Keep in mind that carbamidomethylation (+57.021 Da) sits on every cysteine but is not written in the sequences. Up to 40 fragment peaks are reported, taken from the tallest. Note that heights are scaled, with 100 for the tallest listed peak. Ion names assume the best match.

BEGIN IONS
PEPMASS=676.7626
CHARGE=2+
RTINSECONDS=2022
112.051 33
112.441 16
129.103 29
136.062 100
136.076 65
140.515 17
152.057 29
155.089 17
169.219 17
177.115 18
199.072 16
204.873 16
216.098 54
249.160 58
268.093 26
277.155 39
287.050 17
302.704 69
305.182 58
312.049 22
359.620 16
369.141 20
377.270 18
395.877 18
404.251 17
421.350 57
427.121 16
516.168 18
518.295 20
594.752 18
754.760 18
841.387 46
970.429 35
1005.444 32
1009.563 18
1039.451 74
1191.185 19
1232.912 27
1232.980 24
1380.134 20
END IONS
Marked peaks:
305.182  y3 +GTK
404.251  y4 +V
518.295  y5 +N
841.387  y7 +YC
970.429  y8 +E
216.098  b2 +SQ
129.103  y1-H2O
1039.451  y9-H3PO4
199.072  b2-NH3
136.076  immonium Y
First choice: SQS[+79.9663]EYCNVGTK (secure, 99%)
Modified residues: phosphorylation on S3 | Molecular formula: C51H82N15O24PS | Calculated monoisotopic mass: 1351.5115 Da | Intensity explained: 33% | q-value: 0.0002 | Species: Homo sapiens | Neutral mass: 1351.511 Da | Stretches of unproven order: S1-Q2, Y5-C6, G9-K11

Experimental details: Material from Homo sapiens was analysed. Sample details: material: brain tissue, CA1 field of hippocampus; clinical group: Alzheimer's disease (Braak stage III-IV); extract: Fe(III)-IMAC phosphopeptide enrichment. Protease used: trypsin. Mass spectrometer Q Exactive HF, fragmentation HCD.